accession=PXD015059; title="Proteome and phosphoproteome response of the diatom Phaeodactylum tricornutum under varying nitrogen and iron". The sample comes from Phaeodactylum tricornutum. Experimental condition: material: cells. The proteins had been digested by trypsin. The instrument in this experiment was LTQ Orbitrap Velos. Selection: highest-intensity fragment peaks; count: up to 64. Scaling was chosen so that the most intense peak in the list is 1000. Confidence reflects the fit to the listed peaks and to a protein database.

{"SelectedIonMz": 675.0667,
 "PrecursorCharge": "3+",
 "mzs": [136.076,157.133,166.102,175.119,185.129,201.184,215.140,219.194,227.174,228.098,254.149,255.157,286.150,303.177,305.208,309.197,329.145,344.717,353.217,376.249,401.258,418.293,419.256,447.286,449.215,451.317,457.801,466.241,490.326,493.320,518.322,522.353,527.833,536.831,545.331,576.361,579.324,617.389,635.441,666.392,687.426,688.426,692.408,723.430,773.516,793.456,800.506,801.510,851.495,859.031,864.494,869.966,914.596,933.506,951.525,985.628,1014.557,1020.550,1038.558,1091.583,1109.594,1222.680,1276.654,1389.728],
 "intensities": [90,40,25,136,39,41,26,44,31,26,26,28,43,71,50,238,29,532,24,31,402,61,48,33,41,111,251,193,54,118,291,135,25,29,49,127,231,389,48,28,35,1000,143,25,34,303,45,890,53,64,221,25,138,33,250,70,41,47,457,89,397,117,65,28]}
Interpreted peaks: 175.119 y1, 303.177 y2, 466.241 y3, 579.324 y4, 692.408 y5, 793.456 y6, 864.494 y7, 951.525 y8, 1038.558 y9, 1109.594 y10, 1222.680 y11, 419.256 b2, 518.322 b3, 617.389 b4, 688.426 b5, 801.510 b6, 914.596 b7, 985.628 b8, 286.150 y2-NH3, 449.215 y3-NH3, 933.506 y8-H2O, 1020.550 y9-H2O, 1091.583 y10-H2O, 490.326 a3, 773.516 a6, 157.133 internal AL-CO, 185.129 internal AL, 215.140 internal TL, 227.174 internal LL, 136.076 immonium Y
Proposed sequence: (+304.21)-GGVVALLASSATLLYQR, 0.99
Calculated monoisotopic mass: 2022.1780 Da
Precursor mass error: +0.1 ppm
Intensity explained: 67%
Bond coverage: 15 of 16
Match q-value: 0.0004
Protein: Uncharacterized protein (PTTT1_LOCUS16408, A0A8J9X2U7)
Location: 13-29
Residues whose order the peaks leave open: G1-G2